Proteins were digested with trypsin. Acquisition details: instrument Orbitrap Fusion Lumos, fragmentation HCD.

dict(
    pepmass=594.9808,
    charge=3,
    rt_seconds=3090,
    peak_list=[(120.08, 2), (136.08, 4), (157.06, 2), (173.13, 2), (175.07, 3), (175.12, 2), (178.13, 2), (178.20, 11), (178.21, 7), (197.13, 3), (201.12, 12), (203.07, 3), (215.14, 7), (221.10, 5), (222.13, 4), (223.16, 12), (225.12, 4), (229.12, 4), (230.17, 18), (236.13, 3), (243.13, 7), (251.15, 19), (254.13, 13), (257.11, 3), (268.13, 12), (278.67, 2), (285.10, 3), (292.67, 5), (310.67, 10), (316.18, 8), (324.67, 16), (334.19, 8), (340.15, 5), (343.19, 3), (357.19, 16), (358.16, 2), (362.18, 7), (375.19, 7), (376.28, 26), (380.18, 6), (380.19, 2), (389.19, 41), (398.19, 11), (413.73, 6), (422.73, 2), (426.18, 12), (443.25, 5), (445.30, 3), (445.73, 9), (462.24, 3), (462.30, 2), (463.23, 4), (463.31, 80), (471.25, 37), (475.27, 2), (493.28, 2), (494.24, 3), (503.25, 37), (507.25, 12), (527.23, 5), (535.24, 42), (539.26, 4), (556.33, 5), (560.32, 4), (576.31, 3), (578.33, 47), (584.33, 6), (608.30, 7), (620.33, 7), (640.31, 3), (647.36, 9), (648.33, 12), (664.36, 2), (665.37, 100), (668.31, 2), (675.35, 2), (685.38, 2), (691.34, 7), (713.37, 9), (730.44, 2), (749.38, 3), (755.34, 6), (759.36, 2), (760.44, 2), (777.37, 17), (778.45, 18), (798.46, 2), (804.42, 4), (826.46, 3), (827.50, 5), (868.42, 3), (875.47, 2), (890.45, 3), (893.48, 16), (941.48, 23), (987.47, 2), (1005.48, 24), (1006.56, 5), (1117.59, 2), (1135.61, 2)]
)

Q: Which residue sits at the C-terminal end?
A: That is lysine (K).

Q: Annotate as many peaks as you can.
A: y4 at 665.37; y2 at 463.31; y3 at 578.33; b4 at 535.24; b6²⁺ at 389.19; b8²⁺ at 503.25; b4-CH4SO at 471.25; y1 at 376.28; b8 at 1005.48; b8-CH4SO at 941.48; b2 at 251.15; cleaved tag at 230.17; y5 at 778.45; b6 at 777.37; b5²⁺ at 324.67; y6 at 893.48; a4 at 507.25; a2 at 223.16; int IS at 201.12; b4²⁺ at 268.13; b5 at 648.33; b3 at 398.19; b7²⁺ at 445.73; b6-CH4SO at 713.37; y4-H2O at 647.36; b3-CH4SO at 334.19; int LE-CO at 215.14; int HLE-H2O at 362.18; int LE at 243.13; a5 at 620.33; b3-H2O at 380.18; b5-CH4SO at 584.33; y7 at 1006.56; int M(+15.99)HLE at 527.23; int ELD-H2O at 340.15; int LD at 229.12; y3-H2O at 560.32; int LE-H2O at 225.12; int M(+15.99)H-CO at 257.11; int M(+15.99)H at 285.10; b7-CH4SO at 826.46; y2-H2O at 445.30; int SD-CO at 175.07; a6 at 749.38; b8-H2O²⁺ at 494.24; b7 at 890.45; int SD at 203.07; y8 at 1135.61; int ELD at 358.16; int HLE at 380.19; b8-H2O at 987.47; y6-H2O at 875.47; y5-H2O at 760.44; int HLEL at 493.28; int IS-CO at 173.13; b6-H2O at 759.36; y8-H2O at 1117.59

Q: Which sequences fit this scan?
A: HLM(+15.99)HLELDISDSK(+229.16), probability 99%

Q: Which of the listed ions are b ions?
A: b2, b3, b4, b5, b6, b7 and b8.

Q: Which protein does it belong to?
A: NADPH--cytochrome P450 reductase (Por, P37040), residues 299 to 311.